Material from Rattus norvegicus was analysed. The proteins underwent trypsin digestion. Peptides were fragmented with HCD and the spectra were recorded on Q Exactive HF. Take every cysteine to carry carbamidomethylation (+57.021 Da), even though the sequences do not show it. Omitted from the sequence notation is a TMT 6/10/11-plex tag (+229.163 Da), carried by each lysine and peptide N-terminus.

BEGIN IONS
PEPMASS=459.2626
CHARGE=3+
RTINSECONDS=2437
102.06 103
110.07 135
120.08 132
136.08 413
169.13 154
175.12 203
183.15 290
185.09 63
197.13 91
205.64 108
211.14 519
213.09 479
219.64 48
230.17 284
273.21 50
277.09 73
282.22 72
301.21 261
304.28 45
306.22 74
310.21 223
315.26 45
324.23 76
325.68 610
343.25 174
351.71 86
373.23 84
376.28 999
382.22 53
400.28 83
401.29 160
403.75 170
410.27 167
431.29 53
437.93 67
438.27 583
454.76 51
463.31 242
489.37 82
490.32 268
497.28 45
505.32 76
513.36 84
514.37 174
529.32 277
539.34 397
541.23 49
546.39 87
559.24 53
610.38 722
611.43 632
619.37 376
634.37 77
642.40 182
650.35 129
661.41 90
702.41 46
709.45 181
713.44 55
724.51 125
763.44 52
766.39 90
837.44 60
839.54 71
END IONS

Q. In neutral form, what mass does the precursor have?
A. 1374.766 Da; that is (m/z − 1.00728) times 3.

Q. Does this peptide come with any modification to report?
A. The answer is yes: oxidation on M4.

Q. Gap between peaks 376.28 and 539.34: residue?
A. The separation is 163.06, consistent with tyrosine (Y) at residue mass 163.06.

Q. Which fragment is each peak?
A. 376.28 -> y1 | 539.34 -> y2 | 610.38 -> y3 | 343.25 -> b1 | 490.32 -> b2 | 619.37 -> b3 | 837.44 -> b5 | 702.41 -> b4-64 | 315.26 -> a1 | 437.93 -> p-64(3+) | 102.06 -> imm E | 120.08 -> imm F | 136.08 -> imm Y | 230.17 -> intact tag

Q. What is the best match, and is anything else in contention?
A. LFEM(ox)AYK
Confidence: 0.99
Probably mixed in: AHPDLPILIR, 3+, precursor 458.62. Ions: 175.12 -> y1 | 401.29 -> y3 | 438.27 -> b2 | 514.37 -> y4 | 611.43 -> y5 | 650.35 -> b4 | 724.51 -> y6 | 839.54 -> y7